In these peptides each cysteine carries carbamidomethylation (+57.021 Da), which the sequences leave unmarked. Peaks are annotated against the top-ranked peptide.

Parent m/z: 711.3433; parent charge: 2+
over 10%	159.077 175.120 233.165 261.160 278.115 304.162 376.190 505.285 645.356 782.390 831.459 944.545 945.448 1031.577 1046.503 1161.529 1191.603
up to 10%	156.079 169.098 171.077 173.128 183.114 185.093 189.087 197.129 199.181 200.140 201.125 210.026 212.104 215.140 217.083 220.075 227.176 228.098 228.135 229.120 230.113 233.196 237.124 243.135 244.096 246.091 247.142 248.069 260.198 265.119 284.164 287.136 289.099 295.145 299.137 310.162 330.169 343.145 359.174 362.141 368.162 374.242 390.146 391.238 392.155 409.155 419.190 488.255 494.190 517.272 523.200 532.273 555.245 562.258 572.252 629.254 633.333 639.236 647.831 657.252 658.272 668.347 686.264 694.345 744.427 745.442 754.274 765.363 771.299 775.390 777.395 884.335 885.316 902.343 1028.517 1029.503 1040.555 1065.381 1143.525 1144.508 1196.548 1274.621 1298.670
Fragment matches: 260.198 is y2+ +LK, 391.238 is y3+ +M, 505.285 is y4+ +N, 668.347 is y5+ +Y, 782.390 is y6+ +N, 945.448 is y7+ +Y, 1046.503 is y8+ +T, 1161.529 is y9+ +D, 1274.621 is y10+ +L, 261.160 is b2+ +FL, 376.190 is b3+ +D, 488.255 is y4-NH3+, 765.363 is y6-NH3+, 1143.525 is y9-H2O+, 1144.508 is y9-NH3+, 572.252 is y9-H2O++, 233.165 is a2+, 189.087 is int DT-CO, 201.125 is int LD-CO, 217.083 is int DT, 229.120 is int LD, 237.124 is int TY-CO, 246.091 is int NM, 265.119 is int TY, 278.115 is int YN, 330.169 is int LDT, 359.174 is int NML, 392.155 is int NYN, 409.155 is int YNM, 494.190 is int DTYN, 523.200 is int NYNM
Shortlist: {"FLDTYNYNMLK": 0.99}
Modifications: none | Cleavages seen: 9 of 10 | Observed mass: 1420.672 Da
Looks chimeric with: TGACSLSVLIDER, 2+, precursor 710.86. Ions: 159.077 is b2+, 175.120 is y1+, 230.113 is b3+, 304.162 is y2+, 390.146 is b4+, 419.190 is y3+, 532.273 is y4+, 645.356 is y5+, 744.427 is y6+, 831.459 is y7+, 944.545 is y8+, 1031.577 is y9+, 1191.603 is y10+

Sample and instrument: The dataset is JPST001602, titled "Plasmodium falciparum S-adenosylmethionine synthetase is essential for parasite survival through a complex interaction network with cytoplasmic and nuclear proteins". The digestion used trypsin. Fragmentation mode: HCD.